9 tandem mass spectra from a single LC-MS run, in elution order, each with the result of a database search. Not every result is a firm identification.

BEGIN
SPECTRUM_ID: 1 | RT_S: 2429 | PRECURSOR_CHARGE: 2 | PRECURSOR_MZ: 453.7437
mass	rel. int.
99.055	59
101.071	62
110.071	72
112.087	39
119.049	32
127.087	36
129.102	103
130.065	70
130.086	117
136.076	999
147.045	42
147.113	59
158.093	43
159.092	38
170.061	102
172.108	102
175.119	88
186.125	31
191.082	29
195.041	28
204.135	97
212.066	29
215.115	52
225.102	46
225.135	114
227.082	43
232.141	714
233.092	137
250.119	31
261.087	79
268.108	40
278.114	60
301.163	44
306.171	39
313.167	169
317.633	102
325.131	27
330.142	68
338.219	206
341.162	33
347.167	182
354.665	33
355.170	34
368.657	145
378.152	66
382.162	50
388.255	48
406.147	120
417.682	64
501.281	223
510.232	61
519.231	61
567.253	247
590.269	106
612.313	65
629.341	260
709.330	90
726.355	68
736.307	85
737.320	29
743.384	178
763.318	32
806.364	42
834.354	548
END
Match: N(-nh3)NGHIALGK, 0.20 / NN(-nh3)GHIALGK, 0.20
Measured neutral mass: 905.473 Da
Ions assigned for the first candidate: 110.071 = imm(H), 129.102 = y1-18, 130.086 = y1-17, 147.113 = y1, 186.125 = y2-18, 195.041 = b2-17, 204.135 = y2, 212.066 = b2, 378.152 = a4, 388.255 = y4, 406.147 = b4, 519.231 = b5, 590.269 = b6

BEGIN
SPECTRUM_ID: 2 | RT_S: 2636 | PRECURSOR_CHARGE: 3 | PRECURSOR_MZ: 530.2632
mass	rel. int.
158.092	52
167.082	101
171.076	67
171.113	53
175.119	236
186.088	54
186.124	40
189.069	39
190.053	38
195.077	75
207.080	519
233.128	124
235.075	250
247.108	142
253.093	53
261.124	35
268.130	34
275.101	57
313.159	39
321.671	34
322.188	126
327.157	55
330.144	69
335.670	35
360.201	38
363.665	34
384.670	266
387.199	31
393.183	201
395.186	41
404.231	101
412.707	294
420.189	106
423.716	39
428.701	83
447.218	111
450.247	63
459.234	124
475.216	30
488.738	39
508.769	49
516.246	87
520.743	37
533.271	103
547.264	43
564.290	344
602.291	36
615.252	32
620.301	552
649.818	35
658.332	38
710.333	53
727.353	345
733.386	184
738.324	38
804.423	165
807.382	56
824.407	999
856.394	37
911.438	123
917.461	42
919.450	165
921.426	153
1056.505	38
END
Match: (ac)-KNTFHDAISETQR, 0.90
Calculated mass: 1587.7641 Da
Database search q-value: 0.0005
From protein: Egg-specific protein (693022, Q17219)
Measured neutral mass: 1587.768 Da
Ions assigned: 158.092 = y1-17, 171.113 = b1, 175.119 = y1, 268.130 = b2-17, 327.157 = b5-17^2, 335.670 = b5^2, 384.670 = b6-17^2, 387.199 = y3-17, 393.183 = b6^2, 404.231 = y3, 420.189 = b7-17^2, 428.701 = b7^2, 516.246 = b4-17, 533.271 = b4, 602.291 = y10^2, 620.301 = y5, 733.386 = y6, 804.423 = y7, 856.394 = b7, 919.450 = y8, 1056.505 = b9

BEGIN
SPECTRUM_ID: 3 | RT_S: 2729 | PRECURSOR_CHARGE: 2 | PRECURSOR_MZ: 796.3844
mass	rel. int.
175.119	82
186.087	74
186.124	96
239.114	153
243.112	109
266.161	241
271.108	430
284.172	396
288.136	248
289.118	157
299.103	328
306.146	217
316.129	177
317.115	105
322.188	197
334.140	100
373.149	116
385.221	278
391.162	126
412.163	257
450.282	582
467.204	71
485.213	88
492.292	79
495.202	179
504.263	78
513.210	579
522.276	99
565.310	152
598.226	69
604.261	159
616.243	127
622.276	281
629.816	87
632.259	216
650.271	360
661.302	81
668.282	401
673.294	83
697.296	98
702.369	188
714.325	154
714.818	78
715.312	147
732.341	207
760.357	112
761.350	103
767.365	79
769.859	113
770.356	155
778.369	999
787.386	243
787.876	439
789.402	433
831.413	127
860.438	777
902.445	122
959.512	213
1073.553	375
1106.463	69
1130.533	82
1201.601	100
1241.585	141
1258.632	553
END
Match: no peptide assigned
Measured neutral mass: 1590.754 Da

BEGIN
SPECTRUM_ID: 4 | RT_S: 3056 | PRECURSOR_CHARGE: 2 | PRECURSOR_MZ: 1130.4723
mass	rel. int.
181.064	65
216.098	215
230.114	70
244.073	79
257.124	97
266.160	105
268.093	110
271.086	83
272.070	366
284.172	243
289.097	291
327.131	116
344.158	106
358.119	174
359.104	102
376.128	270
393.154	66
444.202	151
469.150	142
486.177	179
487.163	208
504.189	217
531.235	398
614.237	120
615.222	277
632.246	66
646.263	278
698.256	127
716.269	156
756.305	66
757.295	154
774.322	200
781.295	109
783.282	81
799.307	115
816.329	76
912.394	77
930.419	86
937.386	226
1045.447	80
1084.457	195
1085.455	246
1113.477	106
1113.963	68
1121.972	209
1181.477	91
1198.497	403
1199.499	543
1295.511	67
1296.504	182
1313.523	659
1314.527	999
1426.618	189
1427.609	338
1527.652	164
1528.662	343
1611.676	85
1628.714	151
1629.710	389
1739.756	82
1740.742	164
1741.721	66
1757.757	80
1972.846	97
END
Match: QC(cam)SQQTTLN(deam)NFYQDSC(cam)HK, 0.98
Calculated mass: 2258.9321 Da
Measured neutral mass: 2258.930 Da
Ions assigned: 216.098 = int. SQ, 230.114 = int. QT, 257.124 = int. QQ, 266.160 = y2-18, 271.086 = b2-18, 272.070 = b2-17, 284.172 = y2, 289.097 = b2, 344.158 = int. SQQ, 358.119 = b3-18, 359.104 = b3-17, 376.128 = b3, 444.202 = y3, 486.177 = b4-18, 487.163 = b4-17, 504.189 = b4, 531.235 = y4, 614.237 = b5-18, 615.222 = b5-17, 632.246 = b5, 646.263 = y5, 716.269 = b6-17, 756.305 = y6-18, 757.295 = y6-17, 774.322 = y6, 816.329 = b7-18, 937.386 = y7, 1084.457 = y8, 1085.455 = y8 13C, 1121.972 = prec-17^2, 1181.477 = y9-17, 1198.497 = y9, 1199.499 = y9 13C, 1295.511 = y10-18, 1296.504 = y10-17, 1313.523 = y10, 1314.527 = y10 13C, 1426.618 = y11, 1527.652 = y12, 1611.676 = y13-17, 1628.714 = y13

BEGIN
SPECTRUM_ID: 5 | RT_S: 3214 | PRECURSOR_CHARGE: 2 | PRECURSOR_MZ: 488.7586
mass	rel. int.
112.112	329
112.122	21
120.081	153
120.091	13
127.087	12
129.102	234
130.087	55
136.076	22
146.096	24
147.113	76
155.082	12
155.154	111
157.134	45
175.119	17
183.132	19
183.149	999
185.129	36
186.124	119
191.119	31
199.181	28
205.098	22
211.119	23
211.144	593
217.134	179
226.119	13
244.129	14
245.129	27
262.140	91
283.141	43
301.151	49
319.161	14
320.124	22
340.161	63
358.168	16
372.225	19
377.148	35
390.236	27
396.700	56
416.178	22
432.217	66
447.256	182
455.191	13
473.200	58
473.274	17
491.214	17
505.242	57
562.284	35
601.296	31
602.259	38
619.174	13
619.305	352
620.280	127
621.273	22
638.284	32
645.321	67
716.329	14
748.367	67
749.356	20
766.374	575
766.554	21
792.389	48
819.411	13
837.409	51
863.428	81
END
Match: unassigned
Measured neutral mass: 975.503 Da

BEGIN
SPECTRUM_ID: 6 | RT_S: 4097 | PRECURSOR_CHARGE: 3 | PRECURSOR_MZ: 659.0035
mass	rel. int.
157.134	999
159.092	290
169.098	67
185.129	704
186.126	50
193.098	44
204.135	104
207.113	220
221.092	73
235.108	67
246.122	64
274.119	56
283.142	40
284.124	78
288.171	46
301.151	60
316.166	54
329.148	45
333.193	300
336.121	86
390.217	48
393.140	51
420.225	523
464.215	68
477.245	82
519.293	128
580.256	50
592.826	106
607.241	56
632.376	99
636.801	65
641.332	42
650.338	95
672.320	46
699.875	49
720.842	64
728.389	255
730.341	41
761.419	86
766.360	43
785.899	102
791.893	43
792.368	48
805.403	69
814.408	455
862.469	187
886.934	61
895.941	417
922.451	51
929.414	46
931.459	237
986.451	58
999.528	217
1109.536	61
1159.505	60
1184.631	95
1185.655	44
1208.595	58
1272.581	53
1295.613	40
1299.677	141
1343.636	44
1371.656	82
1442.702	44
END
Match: IAYGDGVDK(cam)HTELVSWK, 0.75
Measured neutral mass: 1973.989 Da
Ions assigned: 157.134 = a2, 159.092 = imm(W), 185.129 = b2, 193.098 = int. YG-28, 207.113 = int. AY-28, 221.092 = int. YG, 235.108 = int. AY, 246.122 = int. SW-28, 274.119 = int. SW, 301.151 = int. DK(cam), 316.166 = y2-17, 329.148 = int. GDGV, 333.193 = y2, 336.121 = int. YGD, 393.140 = int. YGDG, 420.225 = y3, 519.293 = y4, 592.826 = y9^2, 632.376 = y5, 641.332 = y10-18^2, 650.338 = y10^2, 672.320 = b12^2, 699.875 = y11^2, 728.389 = y12^2, 761.419 = y6, 785.899 = y13^2, 805.403 = y14-18^2, 814.408 = y14^2, 862.469 = y7, 886.934 = y15-18^2, 895.941 = y15^2, 922.451 = y16-18^2, 931.459 = y16^2, 999.528 = y8, 1299.677 = y10, 1343.636 = b12

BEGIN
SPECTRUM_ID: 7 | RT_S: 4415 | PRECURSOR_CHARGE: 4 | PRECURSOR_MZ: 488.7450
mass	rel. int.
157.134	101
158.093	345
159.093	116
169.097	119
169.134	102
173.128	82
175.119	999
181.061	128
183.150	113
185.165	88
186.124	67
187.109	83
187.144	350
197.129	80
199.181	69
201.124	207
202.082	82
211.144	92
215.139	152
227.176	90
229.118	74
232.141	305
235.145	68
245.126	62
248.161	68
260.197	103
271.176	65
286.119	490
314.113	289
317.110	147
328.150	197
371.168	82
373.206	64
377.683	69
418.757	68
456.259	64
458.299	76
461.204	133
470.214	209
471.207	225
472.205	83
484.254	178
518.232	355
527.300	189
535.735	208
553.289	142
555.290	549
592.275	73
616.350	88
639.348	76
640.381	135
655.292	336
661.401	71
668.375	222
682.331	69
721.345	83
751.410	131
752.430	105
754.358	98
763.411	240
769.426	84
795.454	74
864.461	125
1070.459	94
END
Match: (ac)-RDGLALTLSNDVHGNDGR, 0.85
Calculated mass: 1950.9508 Da
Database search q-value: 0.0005
Measured neutral mass: 1950.951 Da
Ions assigned: 158.093 = y1-17, 173.128 = int. LS-28, 175.119 = y1, 187.144 = int. LT-28, 197.129 = int. LT-18, 201.124 = int. LS, 202.082 = int. SN, 215.139 = int. LT, 232.141 = y2, 317.110 = int. SND, 328.150 = y6^2, 371.168 = b3, 377.683 = y7^2, 456.259 = a4, 484.254 = b4, 518.232 = y5, 535.735 = y10^2, 555.290 = b5, 592.275 = y11^2, 640.381 = a6, 655.292 = y6, 668.375 = b6, 751.410 = b7-18, 754.358 = y7, 769.426 = b7, 1070.459 = y10

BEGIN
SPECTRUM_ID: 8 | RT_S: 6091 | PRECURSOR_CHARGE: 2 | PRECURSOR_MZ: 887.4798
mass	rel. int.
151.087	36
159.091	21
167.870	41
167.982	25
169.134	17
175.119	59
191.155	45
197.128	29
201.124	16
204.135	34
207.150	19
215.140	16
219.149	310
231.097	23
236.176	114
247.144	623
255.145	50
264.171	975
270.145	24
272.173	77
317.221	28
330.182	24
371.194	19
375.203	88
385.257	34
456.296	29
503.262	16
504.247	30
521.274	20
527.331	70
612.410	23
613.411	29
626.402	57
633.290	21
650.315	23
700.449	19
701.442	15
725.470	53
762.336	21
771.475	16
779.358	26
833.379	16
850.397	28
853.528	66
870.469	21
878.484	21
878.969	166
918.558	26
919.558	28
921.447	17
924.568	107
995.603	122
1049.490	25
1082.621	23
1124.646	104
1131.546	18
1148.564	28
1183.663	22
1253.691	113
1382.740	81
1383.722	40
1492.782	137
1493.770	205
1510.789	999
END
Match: no confident match
Measured neutral mass: 1772.945 Da

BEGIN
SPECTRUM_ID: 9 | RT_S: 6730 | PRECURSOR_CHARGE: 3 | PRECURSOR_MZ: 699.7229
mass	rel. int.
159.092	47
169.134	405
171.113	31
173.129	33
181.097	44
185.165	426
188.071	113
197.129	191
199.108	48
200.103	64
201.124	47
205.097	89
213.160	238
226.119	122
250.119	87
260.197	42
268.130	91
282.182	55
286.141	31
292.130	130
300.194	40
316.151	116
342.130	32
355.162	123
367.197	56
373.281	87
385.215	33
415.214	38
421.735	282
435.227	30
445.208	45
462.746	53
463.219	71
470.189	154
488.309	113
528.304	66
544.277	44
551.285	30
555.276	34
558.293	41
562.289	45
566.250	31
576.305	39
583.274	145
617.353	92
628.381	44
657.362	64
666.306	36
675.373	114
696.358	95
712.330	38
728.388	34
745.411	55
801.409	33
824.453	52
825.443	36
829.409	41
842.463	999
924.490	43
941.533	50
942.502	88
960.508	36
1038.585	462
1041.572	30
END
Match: IVSLDFPTSVPVPQEN(deam)LIK, 0.99
Calculated mass: 2096.1405 Da
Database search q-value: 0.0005
Measured neutral mass: 2096.147 Da
Ions assigned: 169.134 = int. VP-28, 171.113 = int. PT-28, 173.129 = int. SL-28, 181.097 = int. PT-18, 185.165 = a2, 197.129 = int. VP, 199.108 = int. PT, 201.124 = int. SL, 213.160 = b2, 226.119 = int. PQ, 260.197 = y2, 268.130 = int. PTS-18, 282.182 = b3-18, 286.141 = int. PTS, 300.194 = b3, 316.151 = int. SLD, 355.162 = int. PQE, 373.281 = y3, 421.735 = y7^2, 463.219 = int. SLDF, 470.189 = int. PQEN(deam), 488.309 = y4, 528.304 = b5, 551.285 = int. PVPQE, 583.274 = int. PQEN(deam)L, 617.353 = y5, 657.362 = b6-18, 666.306 = int. PVPQEN(deam), 675.373 = b6, 696.358 = int. PQEN(deam)LI, 728.388 = y6-17, 745.411 = y6, 824.453 = y7-18, 825.443 = y7-17, 842.463 = y7, 941.533 = y8, 942.502 = b9-18, 960.508 = b9, 1038.585 = y9, 1041.572 = b10-18

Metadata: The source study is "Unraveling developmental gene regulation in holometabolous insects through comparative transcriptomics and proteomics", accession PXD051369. Sample origin: Bombyx mori. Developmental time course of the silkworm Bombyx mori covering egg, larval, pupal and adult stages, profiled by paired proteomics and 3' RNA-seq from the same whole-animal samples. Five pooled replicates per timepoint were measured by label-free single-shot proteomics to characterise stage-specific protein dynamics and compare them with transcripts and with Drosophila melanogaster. Sample conditions: material: whole animal; time: egg, freshly laid (white); stage: egg. The peptides result from digestion with trypsin. The fragmentation method was HCD, and the measurements were made on Orbitrap Exploris 480.